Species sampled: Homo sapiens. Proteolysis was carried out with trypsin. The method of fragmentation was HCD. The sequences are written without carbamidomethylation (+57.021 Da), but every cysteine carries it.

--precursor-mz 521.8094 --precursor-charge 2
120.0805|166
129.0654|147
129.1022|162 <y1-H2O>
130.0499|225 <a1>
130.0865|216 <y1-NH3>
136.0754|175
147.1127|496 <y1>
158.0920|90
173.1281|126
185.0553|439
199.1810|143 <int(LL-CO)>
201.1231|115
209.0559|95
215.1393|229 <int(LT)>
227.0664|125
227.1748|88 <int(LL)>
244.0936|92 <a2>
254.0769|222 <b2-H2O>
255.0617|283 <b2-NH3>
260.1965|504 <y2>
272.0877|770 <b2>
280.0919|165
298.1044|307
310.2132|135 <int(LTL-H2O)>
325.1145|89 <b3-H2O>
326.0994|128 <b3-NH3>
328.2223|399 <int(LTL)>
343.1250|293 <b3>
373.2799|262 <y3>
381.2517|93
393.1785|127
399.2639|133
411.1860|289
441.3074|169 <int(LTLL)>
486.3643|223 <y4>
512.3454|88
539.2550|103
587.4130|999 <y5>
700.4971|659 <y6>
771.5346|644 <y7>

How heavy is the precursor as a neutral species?
The value is 1041.604 Da, the product of (m/z − 1.00728) and 2.

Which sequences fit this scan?
(ac)-DNALTLLIK
Certainty: confident
Close rivals: none in contention